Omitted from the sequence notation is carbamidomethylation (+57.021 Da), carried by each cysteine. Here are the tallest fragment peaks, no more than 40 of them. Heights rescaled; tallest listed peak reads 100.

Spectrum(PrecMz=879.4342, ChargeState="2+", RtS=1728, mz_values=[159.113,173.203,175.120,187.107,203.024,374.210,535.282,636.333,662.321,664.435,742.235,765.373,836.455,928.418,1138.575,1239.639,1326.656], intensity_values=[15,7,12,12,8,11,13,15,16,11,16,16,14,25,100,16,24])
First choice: SVSGTSTPLYETSATTR, 99%
Modified residues: none
Precursor error: +3.4 ppm
Matched intensity: 71%
Bond coverage: 8 of 16
Protein match: Pyrroline-5-carboxylate reductase (MMYC01_201177, A0A175WHJ3)
Residues: 30-46
Taxon: Madurella mycetomatis
Neutral mass: 1756.854 Da
Residues whose order the peaks leave open: S1-V2, S3-T5, P8-Y10, S13-T16
Peak annotations:
y10	1138.575
y12	1326.656
y7	765.373
y11	1239.639
a2	159.113
y6	636.333
y5	535.282
b2	187.107
y1	175.120
internal PLY	374.210

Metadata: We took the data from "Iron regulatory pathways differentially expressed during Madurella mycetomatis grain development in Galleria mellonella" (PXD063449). This sample is of Madurella mycetomatis origin. Experimental condition: strain: MM55; material: mycelia; treatment: iron limitation; time: 7 days; medium: iron-deplete yeast nitrogen base with glucose and glutamine, pH 6.5; extract: SDS lysate, FASP tryptic digest. Proteolysis was carried out with trypsin. Data were collected with HCD fragmentation on Q Exactive.